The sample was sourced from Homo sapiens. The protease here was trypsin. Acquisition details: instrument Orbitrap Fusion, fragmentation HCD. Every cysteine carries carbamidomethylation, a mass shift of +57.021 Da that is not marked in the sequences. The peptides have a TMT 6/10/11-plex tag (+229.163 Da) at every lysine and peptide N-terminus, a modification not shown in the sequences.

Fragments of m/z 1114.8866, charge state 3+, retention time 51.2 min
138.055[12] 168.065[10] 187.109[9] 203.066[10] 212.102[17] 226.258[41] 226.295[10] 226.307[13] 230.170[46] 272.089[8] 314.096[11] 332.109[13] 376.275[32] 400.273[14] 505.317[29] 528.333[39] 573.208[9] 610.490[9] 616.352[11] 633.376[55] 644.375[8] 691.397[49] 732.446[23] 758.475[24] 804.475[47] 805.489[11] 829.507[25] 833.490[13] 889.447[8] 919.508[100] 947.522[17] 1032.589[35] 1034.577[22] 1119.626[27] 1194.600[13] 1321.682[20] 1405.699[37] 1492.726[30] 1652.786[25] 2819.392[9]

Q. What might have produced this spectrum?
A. GIQYIDLSSDSEDVVSPNCSNTVQEK (99%)

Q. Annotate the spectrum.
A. 376.28 y1, 505.32 y2, 633.38 y3, 732.45 y4, 833.49 y5, 947.52 y6, 1034.58 y7, 1194.60 y8, 1405.70 y10, 1492.73 y11, 400.27 b2, 528.33 b3, 691.40 b4, 804.48 b5, 919.51 b6, 1032.59 b7, 1119.63 b8, 1321.68 b10, 1652.79 b13, 616.35 y3-NH3, 187.11 internal-VS, 203.07 internal-SD, 212.10 internal-PN, 314.10 internal-DSE-H2O, 332.11 internal-DSE, 573.21 internal-PNCSN, 230.17 intact tag

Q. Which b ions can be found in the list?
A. b2, b3, b4, b5, b6, b7, b8, b10 and b13.